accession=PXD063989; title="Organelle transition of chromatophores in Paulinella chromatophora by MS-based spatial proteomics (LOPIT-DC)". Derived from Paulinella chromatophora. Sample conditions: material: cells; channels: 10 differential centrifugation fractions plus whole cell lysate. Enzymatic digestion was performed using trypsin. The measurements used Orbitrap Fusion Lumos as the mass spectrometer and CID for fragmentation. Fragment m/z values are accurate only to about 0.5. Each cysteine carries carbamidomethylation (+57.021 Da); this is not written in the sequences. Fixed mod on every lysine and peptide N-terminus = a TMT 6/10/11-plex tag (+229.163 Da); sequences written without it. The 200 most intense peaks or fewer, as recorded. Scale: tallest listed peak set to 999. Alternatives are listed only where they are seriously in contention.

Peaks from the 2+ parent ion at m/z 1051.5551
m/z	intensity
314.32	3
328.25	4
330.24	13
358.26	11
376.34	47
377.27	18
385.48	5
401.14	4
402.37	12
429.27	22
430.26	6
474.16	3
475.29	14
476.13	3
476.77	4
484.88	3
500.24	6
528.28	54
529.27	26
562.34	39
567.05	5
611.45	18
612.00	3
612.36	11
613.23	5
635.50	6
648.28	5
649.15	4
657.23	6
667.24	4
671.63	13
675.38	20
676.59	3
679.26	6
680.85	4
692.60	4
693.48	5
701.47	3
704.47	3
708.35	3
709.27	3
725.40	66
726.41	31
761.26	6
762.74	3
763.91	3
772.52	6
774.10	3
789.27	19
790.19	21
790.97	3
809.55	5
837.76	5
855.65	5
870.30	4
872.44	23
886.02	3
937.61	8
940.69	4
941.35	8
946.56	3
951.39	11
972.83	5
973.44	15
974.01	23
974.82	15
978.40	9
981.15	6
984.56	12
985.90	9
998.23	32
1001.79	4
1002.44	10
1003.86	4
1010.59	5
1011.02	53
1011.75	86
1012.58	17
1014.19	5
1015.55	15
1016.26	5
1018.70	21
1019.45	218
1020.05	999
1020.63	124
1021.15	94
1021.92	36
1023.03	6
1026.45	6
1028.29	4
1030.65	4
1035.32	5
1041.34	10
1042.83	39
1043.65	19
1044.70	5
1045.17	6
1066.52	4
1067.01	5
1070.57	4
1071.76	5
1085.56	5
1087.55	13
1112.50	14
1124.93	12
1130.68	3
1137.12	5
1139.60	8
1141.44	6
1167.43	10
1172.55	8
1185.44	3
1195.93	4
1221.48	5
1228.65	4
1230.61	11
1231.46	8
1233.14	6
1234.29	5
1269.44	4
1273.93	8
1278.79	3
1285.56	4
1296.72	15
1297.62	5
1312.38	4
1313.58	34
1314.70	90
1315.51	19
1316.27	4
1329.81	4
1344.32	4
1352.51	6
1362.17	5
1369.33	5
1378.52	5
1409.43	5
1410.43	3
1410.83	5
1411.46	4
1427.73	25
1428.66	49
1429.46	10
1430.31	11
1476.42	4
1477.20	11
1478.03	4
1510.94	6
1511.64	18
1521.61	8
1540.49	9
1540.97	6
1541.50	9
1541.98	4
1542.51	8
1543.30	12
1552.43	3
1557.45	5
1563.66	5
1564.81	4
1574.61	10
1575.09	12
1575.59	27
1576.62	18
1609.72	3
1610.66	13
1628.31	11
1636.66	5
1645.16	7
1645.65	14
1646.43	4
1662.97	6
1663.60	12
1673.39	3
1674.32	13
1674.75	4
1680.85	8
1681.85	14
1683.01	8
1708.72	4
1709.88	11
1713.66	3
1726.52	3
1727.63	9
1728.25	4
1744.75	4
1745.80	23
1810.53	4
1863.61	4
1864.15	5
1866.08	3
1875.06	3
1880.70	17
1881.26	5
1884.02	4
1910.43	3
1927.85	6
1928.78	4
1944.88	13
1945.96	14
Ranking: {"QAVM(ox)NPENTFYSVK": "99%"}
Modified residues: oxidation on M4
Calculated monoisotopic mass: 2101.0920 Da
Precursor mass error: +1.7 ppm
Measured neutral mass: 2101.096 Da
Stretches of unproven order: Q1-A2, P6-T9, S12-V13
Labelled peaks: 376.34 y1, 562.34 y3, 725.40 y4, 872.44 y5, 1313.58 y9, 1427.73 y10, 429.27 b2, 528.28 b3, 430.26 b2 iso1, 726.41 y4 iso1